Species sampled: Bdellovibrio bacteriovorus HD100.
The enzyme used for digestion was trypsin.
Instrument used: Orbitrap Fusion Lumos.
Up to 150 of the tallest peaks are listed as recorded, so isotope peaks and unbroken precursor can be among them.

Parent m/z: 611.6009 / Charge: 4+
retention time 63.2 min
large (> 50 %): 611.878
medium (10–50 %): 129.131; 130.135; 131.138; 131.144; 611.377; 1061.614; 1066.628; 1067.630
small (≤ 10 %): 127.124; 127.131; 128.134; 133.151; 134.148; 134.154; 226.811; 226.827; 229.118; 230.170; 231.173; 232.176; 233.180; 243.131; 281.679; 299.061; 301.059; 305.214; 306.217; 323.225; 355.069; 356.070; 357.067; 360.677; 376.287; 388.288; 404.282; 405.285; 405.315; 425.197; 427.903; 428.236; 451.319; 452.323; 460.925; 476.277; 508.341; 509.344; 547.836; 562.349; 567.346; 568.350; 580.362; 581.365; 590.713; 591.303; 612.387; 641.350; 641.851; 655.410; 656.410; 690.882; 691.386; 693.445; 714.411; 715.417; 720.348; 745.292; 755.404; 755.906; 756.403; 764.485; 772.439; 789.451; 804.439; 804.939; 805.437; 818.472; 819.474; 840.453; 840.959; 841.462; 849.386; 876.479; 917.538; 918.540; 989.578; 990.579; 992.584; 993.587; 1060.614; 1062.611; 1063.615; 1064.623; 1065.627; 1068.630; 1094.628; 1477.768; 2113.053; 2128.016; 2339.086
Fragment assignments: y1 +K(+304.21) 451.319, y2 +E 580.362, y3 +L 693.445, y4 +A 764.485, b2 +(+304.21)-GN 476.277, b3 +D 591.303, b4 +E 720.348, b5 +E 849.386, b6 2+ +K(+304.21) 641.350, b7 2+ +V 690.882, b8 2+ +E 755.404, b9 2+ +V 804.939, b10 2+ +A 840.453, y2-H2O 562.349, y2-H2O 2+ 281.679, y11-NH3 2+ 918.540, tag ion 305.214, tag reporter 127.124, tag reporter 127.131, tag reporter 128.134, tag reporter 129.131, tag reporter 130.135, tag reporter 131.138, tag reporter 131.144, tag reporter 133.151, tag reporter 134.148, tag reporter 134.154, tag ion 13C 306.217, y1 13C 452.323, y2 13C 581.365, b6 2+ 13C 641.851, b7 2+ 13C 691.386, b8 2+ 13C 755.906, b8 2+ 13C2 756.403, b9 2+ 13C 805.437, b10 2+ 13C 840.959, b10 2+ 13C2 841.462
Suggested sequence: (+304.21)-GNDEEK(+304.21)VEVAALEK(+304.21)
Est. probability: 99%
Other contenders: none close
Calculated mass: 2442.3788 Da
Precursor mass error: -1.7 ppm
Explained intensity: 34%
Bonds covered: 12 of 13
From protein: Flagellar assembly protein FliH (fliH, Q6MHY2)
Protein positions: 68-81
Observed mass: 2442.374 Da
Residues the ladder does not order: G1-N2